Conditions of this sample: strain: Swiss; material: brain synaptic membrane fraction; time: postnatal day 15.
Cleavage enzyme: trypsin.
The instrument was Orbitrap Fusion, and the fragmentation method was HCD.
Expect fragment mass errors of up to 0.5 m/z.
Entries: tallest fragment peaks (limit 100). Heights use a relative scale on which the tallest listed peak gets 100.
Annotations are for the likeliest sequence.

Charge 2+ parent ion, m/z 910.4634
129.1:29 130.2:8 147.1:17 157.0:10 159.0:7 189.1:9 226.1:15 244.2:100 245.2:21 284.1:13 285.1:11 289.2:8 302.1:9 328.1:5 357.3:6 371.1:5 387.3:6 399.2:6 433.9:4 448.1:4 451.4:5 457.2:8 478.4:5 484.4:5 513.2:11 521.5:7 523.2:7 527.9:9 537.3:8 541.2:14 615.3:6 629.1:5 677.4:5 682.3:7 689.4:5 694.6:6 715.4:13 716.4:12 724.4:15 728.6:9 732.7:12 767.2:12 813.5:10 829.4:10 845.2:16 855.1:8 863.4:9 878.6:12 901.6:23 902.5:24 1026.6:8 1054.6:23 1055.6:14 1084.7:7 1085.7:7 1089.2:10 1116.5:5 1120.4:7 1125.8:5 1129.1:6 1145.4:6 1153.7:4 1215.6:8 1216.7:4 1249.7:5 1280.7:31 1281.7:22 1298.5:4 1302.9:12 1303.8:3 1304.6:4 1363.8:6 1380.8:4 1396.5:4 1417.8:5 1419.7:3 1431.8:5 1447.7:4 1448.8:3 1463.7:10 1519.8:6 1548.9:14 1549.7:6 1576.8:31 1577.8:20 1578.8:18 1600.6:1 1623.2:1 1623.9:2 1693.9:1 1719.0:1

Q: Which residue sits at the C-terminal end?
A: The residue is lysine (K).

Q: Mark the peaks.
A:
y1 147.1
y2 244.2
y3 357.3
y6 728.6
y9 1084.7
y10 1215.6
y11 1302.9
y12 1431.8
b2 189.1
b3 302.1
b13 1463.7
b13++ 732.7
b14 1576.8
y1-H2O 129.1
y2-H2O 226.1
b3-H2O 284.1
b4-H2O 371.1
parent-H2O++ 901.6
y10 13C 1216.7
y11 13C 1303.8
b14 13C 1577.8

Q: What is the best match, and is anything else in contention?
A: STLSESMQLDRNTLPK, probability 0.99